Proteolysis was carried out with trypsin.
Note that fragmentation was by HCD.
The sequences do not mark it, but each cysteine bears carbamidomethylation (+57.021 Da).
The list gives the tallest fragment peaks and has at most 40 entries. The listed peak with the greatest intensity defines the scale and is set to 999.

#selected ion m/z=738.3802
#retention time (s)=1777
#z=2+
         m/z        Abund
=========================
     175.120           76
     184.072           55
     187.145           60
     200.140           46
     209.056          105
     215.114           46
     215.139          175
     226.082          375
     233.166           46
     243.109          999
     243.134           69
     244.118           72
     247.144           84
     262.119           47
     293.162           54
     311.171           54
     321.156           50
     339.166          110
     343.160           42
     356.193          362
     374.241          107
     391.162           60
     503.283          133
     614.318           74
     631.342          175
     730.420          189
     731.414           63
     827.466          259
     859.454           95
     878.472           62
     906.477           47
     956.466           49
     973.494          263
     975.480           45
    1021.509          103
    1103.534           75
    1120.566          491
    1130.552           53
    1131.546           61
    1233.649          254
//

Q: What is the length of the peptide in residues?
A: Residue count: 12.

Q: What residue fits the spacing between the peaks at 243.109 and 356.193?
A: The peaks are 113.084 apart, matching leucine or isoleucine (L/I) with residue mass 113.084.

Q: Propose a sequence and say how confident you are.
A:
- NQIFNEVQENLK: near certain

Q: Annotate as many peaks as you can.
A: {"y3": 374.241, "y4": 503.283, "y5": 631.342, "y7": 859.454, "y8": 973.494, "y9": 1120.566, "y10": 1233.649, "b2": 243.109, "b3": 356.193, "y5-NH3": 614.318, "y9-NH3": 1103.534, "b2-NH3": 226.082, "b3-NH3": 339.166, "a2": 215.114, "int FN": 262.119, "int NEV": 343.160, "int FNE": 391.162}

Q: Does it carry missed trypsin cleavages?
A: No missed sites.

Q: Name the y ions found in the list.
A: y3, y4, y5, y7, y8, y9 and y10.

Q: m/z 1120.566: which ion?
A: The peak at m/z 1120.566 belongs to y9, i.e. the last 9 residues (FNEVQENLK), charge 1+.

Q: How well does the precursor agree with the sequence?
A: By calculation the m/z is 738.3781, which means an error of +2.9 ppm.